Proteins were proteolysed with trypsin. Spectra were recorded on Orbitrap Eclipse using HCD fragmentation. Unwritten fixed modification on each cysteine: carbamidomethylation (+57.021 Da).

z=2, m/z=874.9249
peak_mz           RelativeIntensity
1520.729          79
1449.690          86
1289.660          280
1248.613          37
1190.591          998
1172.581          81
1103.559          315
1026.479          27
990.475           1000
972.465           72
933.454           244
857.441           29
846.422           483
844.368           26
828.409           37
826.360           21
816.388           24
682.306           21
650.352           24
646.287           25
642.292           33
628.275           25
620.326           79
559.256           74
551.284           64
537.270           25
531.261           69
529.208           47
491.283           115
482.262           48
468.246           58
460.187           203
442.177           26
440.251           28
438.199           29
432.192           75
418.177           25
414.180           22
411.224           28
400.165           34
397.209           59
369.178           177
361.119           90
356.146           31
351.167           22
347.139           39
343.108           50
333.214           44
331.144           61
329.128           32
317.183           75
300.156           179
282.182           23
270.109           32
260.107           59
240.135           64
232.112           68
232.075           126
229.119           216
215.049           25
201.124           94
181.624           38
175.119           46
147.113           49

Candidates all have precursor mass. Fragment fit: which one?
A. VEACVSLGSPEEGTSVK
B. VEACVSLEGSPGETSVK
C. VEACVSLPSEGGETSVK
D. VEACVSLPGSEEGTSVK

Candidate A. Matched b and y ion counts: 18 for A, 14 for B, 14 for C and 15 for D.

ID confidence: confident, 99%
Ion assignments: 990.475 -> y10, 1190.591 -> y12, 846.422 -> y8, 1103.559 -> y11, 1289.660 -> y13, 933.454 -> y9, 229.119 -> b2, 460.187 -> b4, 300.156 -> b3, 232.075 -> internal AC, 491.283 -> y5, 201.124 -> a2, 361.119 -> internal EAC, 1449.690 -> y14, 1172.581 -> y12-H2O, 1520.729 -> y15, 620.326 -> y6, 432.192 -> a4, 559.256 -> b5, 972.465 -> y10-H2O, 531.261 -> a5, 232.112 -> internal CV-CO, 331.144 -> internal ACV, 260.107 -> internal CV, 343.108 -> internal EAC-H2O, 147.113 -> y1, 333.214 -> y3, 347.139 -> internal CVS, 828.409 -> y8-H2O, 329.128 -> internal CVS-H2O, 356.146 -> internal PEE, 442.177 -> b4-H2O, 418.177 -> internal ACVS, 628.275 -> b6-H2O, 646.287 -> b6, 816.388 -> b8